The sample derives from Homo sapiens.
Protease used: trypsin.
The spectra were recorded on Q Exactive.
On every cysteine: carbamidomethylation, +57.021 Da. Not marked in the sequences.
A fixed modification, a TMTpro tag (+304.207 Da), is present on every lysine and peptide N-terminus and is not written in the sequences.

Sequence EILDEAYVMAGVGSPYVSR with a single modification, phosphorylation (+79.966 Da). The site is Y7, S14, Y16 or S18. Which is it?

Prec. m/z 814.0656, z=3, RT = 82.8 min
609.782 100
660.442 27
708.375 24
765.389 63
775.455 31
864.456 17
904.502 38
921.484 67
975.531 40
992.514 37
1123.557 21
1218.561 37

The modification resides on Y7; written in full, EILDEAY[Phospho]VMAGVGSPYVSR. Supporting ion data: y(7) at 765.389, y(9) at 921.484 and b(7) at 1218.561. Fit: Y7, not S14. Y7 fits y(7) at 765.389, y(9) at 921.484 and b(7) at 1218.561; the alternative, Y16, fails to. What is seen for y(7) at 765.389, y(9) at 921.484 and b(7) at 1218.561 fits Y7 and does not fit S18.

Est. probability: 99%
Assignments:
708.375 → y(6)
765.389 → y(7)
775.455 → b(4)
864.456 → y(8)
904.502 → b(5)
921.484 → y(9)
975.531 → b(6)
992.514 → y(10)
1123.557 → y(11)
1218.561 → b(7)